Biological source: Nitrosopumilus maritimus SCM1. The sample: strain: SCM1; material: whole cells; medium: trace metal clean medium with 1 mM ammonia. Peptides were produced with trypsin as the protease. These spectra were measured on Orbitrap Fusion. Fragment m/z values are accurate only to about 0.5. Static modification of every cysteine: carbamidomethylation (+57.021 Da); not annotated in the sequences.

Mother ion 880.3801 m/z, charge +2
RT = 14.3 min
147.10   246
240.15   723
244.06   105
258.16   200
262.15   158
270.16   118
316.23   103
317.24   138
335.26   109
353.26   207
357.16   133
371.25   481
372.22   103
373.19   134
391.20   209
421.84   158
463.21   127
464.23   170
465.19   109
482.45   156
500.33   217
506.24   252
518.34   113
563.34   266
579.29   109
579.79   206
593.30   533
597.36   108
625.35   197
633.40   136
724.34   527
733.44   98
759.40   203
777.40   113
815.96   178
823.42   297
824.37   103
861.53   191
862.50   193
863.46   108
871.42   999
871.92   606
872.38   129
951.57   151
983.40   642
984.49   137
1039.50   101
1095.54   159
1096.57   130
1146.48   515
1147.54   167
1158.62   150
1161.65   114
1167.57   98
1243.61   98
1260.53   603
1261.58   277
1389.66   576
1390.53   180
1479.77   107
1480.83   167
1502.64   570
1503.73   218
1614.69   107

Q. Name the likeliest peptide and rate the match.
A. {"EKLENYCVMSDEDK": "very high"}

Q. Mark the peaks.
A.
147.10,y1
262.15,y2
391.20,y3
506.24,y4
593.30,y5
724.34,y6
823.42,y7
983.40,y8
1146.48,y9
1260.53,y10
1389.66,y11
1502.64,y12
815.96,y13^2
258.16,b2
371.25,b3
500.33,b4
777.40,b6
1167.57,b9
373.19,y3-H2O
240.15,b2-H2O
353.26,b3-H2O
597.36,b5-NH3
759.40,b6-H2O
871.42,p-H2O^2
372.22,b3 iso1
824.37,y7 iso1
984.49,y8 iso1
1147.54,y9 iso1
1261.58,y10 iso1
1390.53,y11 iso1
1503.73,y12 iso1

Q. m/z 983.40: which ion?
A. The peak at m/z 983.40 is assigned to y8, which represents the last 8 residues (CVMSDEDK), charge 1+.

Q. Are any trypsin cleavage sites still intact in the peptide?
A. 1 in total, after K2.

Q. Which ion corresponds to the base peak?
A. Assignment for m/z 871.42: p-H2O^2, i.e. the whole peptide after loss of water.

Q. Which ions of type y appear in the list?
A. y1, y2, y3, y4, y5, y6, y7, y8, y9, y10, y11, y12 and y13.